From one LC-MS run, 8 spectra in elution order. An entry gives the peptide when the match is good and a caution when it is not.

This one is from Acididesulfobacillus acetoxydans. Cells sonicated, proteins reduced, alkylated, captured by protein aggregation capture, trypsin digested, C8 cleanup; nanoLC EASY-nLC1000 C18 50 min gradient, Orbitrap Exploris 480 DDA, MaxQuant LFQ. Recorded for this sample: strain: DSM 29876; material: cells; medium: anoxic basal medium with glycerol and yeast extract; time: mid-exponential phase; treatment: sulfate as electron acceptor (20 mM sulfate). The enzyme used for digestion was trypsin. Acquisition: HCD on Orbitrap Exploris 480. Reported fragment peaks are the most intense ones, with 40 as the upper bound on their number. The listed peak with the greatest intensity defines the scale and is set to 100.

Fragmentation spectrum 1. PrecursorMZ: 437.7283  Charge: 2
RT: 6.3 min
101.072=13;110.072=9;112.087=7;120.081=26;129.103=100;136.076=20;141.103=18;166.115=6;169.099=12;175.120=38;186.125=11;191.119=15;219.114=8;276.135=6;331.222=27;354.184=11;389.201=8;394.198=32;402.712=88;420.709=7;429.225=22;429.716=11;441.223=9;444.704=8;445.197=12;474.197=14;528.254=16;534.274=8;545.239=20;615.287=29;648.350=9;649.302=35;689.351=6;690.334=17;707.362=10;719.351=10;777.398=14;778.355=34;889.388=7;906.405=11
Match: PKDMVER
Posterior probability: 80%
Labelled peaks:
y1: 175.120
y5: 649.302
y6: 777.398
y6++: 389.201
y4: 534.274
R-NH3 immonium: 112.087

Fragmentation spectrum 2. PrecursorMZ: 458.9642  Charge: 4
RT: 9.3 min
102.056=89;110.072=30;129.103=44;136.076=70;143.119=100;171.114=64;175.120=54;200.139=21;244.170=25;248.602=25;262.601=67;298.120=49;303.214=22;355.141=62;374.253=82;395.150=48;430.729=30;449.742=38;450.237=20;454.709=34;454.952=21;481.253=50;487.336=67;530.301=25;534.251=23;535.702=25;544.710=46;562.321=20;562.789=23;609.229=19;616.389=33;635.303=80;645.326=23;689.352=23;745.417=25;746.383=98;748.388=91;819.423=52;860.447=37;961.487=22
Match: M[+15.9949]QHE[-18.0106]ANYTDEELAKR
Posterior probability: 80%
Labelled peaks:
E immonium: 102.056
y3: 374.253
Y immonium: 136.076
y4: 487.336
b4++: 262.601
b6++: 355.141
y1: 175.120
y8++: 481.253
b5++: 298.120
b3-H2O: 395.150
b9++: 544.710
y7: 860.447
p-NH3++++: 454.709
y5: 616.389
y7++: 430.729
H immonium: 110.072
b9-H2O++: 535.702
y6: 745.417
y4++: 244.170
y9++: 562.789
y2: 303.214
y8: 961.487
int. AK: 200.139
b10++: 609.229

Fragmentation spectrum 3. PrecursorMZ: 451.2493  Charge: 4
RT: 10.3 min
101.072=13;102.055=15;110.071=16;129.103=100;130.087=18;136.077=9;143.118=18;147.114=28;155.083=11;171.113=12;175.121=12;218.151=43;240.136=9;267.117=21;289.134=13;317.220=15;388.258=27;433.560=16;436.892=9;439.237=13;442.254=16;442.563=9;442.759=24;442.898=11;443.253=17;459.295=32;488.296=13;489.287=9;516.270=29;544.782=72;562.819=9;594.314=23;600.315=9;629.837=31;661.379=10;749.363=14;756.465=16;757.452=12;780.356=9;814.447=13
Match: KTTDKLDSVGNT[-18.0106]TAAVAK
Posterior probability: 15%
Lower-ranked matches: KTTDKLDSVGNTT[-18.0106]AAVAK (prob. 15%)
The doubt is over which residue is modified.
Labelled peaks, assuming the first:
y1-H2O: 129.103
y2: 218.151
y5: 459.295
y1: 147.114
y4: 388.258
y1-NH3: 130.087
y3: 317.220
y9: 814.447

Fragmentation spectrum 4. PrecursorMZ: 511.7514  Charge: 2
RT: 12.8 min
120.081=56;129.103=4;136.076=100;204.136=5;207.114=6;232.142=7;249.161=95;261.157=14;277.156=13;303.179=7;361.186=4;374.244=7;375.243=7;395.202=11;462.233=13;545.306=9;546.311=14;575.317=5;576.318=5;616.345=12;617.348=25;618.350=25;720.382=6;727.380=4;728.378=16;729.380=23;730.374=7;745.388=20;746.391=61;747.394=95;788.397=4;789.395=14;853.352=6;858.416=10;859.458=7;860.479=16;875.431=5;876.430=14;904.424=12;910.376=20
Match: FSS[-18.0106]GSLTEGR
Posterior probability: 15%
Lower-ranked matches: FSSGS[-18.0106]LTEGR (prob. 15%)
The doubt is over which residue is modified.
Labelled peaks, assuming the first:
F immonium: 120.081
y4: 462.233
y2: 232.142
a2: 207.114
y9: 875.431
y5: 575.317
y8: 788.397
y3: 361.186

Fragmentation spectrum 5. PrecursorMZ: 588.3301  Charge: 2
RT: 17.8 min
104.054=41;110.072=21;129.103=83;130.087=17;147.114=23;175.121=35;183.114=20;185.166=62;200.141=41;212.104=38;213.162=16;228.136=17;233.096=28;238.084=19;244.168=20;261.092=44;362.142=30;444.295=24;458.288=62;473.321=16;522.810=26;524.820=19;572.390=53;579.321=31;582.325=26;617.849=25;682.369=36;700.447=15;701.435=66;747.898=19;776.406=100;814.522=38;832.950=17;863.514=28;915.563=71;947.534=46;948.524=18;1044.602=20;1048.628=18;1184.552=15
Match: METLEKVGLR
Posterior probability: 99%
Theoretical neutral mass: 1174.6380 Da; Source protein: Ornithine carbamoyltransferase (DEACI_0504, A0A8S0WEM8); Organism: Acididesulfobacillus acetoxydans
Labelled peaks:
y8: 915.563
y6: 701.435
y8++: 458.288
y5: 572.390
b2: 261.092
M immonium: 104.054
y7: 814.522
y1: 175.121
p-H2O++: 579.321
b3: 362.142
a2: 233.096
y9++: 522.810
y4: 444.295
y9: 1044.602

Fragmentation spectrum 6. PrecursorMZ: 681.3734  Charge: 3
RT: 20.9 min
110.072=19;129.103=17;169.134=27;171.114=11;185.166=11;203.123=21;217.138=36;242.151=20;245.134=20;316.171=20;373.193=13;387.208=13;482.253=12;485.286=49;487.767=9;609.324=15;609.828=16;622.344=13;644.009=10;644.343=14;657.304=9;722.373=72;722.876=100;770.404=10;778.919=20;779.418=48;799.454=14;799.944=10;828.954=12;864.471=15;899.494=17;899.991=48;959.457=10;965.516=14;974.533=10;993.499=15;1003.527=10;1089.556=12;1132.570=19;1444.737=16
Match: IMAAVLPEKDVD[-18.0106]GVHPVNR
Posterior probability: 85%
Theoretical neutral mass: 2041.0779 Da; Source protein: Bifunctional protein FolD (folD, A0A8S0WGR9); Organism: Acididesulfobacillus acetoxydans
Labelled peaks:
y13++ isotope: 722.876
y13++: 722.373
y4: 485.286
b15++: 779.418
a2: 217.138
y14++: 778.919
b2: 245.134
int. AAV: 242.151
b3: 316.171
H immonium: 110.072
y17++: 899.494
y11++ isotope: 609.828
y11++: 609.324
y5: 622.344
int. MAAV: 373.193
b4: 387.208
y10: 1089.556
int. AV: 171.114
y9: 974.533
b15-H2O++: 770.404
y9++: 487.767

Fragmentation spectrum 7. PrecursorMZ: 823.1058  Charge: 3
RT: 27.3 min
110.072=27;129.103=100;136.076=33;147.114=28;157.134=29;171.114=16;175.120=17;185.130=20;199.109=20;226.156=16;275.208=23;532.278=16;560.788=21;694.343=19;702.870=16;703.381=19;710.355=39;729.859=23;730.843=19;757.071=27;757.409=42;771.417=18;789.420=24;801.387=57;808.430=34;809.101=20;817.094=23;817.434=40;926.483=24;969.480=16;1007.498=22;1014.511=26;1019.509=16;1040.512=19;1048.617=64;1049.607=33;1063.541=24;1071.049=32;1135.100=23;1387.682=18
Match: TPKLDELEHGPW[+15.9949]PSFVTEIKK
Posterior probability: 70%
Labelled peaks:
y1-H2O: 129.103
y9: 1048.617
y19+++ isotope: 757.409
p-NH3+++: 817.434
b12++: 710.355
y18++: 1071.049
y1: 147.114
y19+++: 757.071
H immonium: 110.072
y17++: 1014.511
b9: 1063.541
y20+++: 789.420
b8: 926.483
y19++: 1135.100
p-H2O+++: 817.094
y2: 275.208
b10++: 560.788
b2: 199.109
b18++: 1040.512
y13++: 771.417
y12++: 702.870
int. PK: 226.156
a2: 171.114
b9++: 532.278

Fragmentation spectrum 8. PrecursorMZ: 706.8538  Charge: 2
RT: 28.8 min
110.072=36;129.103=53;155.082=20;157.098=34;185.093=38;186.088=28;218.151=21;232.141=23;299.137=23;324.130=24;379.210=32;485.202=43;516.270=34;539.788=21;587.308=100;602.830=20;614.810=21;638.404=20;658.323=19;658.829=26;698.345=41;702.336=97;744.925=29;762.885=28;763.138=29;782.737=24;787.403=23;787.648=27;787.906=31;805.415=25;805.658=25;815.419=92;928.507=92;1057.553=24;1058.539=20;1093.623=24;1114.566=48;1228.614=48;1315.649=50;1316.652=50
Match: PSNGELLDAHFGR
Posterior probability: 99%
Theoretical neutral mass: 1411.6844 Da; Source protein: Dinitrogenase iron-molybdenum cofactor (DEACI_1028, A0A8S0Y279); Organism: Acididesulfobacillus acetoxydans
Labelled peaks:
y5: 587.308
y6: 702.336
y7: 815.419
y8: 928.507
y12 isotope: 1316.652
y12: 1315.649
y11: 1228.614
y10: 1114.566
b5: 485.202
p-NH3++: 698.345
b2: 185.093
H immonium: 110.072
a2: 157.098
y4: 516.270
y3: 379.210
y12++ isotope: 658.829
y9: 1057.553
int. DAH: 324.130
b3: 299.137
y2: 232.141
y11++: 614.810
y12++: 658.323